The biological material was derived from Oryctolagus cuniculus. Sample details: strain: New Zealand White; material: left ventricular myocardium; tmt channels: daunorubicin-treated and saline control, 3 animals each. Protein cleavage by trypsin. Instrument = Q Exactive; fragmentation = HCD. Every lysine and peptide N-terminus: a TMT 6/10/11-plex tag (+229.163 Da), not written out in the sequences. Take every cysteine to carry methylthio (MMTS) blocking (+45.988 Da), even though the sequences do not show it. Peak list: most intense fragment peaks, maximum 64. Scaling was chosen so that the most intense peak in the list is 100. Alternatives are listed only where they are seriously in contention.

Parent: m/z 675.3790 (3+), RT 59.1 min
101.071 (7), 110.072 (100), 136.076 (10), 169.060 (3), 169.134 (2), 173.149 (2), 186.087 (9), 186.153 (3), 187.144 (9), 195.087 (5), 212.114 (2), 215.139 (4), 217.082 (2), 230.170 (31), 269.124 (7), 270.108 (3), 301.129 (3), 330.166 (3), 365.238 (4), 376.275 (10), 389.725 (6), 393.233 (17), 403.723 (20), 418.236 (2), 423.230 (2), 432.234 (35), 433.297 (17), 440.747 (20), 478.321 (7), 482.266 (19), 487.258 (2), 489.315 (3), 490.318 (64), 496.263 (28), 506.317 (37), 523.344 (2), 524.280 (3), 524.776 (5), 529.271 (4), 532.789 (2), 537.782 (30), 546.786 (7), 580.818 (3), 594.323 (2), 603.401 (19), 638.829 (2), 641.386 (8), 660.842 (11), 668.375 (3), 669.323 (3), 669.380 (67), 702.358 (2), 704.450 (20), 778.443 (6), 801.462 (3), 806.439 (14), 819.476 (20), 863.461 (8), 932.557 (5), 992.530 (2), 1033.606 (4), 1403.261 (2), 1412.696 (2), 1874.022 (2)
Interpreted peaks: immonium Q 101.071, immonium H 110.072, immonium Y 136.076, internal GQ 186.087, internal TL-CO 187.144, internal HG 195.087, internal TL 215.139, internal DT 217.082, cleaved tag 230.170, internal YH 301.129, internal TLD 330.166, a1 365.238, y1 376.275, b1 393.233, b4²⁺ 403.723, b5-H2O²⁺ 423.230, b5²⁺ 432.234, y2 433.297, a2 478.321, b6-H2O²⁺ 487.258, y3 490.318, b6²⁺ 496.263, b2 506.317, b7-H2O²⁺ 537.782, b7²⁺ 546.786, b8-H2O²⁺ 594.323, y4 603.401, a3 641.386, b9²⁺ 660.842, b3 669.380, b10-H2O²⁺ 702.358, y5 704.450, a4 778.443, y6-H2O 801.462, b4 806.439, y6 819.476, b5 863.461, y7 932.557, y8 1033.606
Suggested sequence: YLYHGQTLDTLGGK
Probability correct: 0.99
PTMs: only the fixed ones
Mass error: +0.4 ppm
Bond coverage: 13 of 13
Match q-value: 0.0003
Residues whose order the peaks leave open: none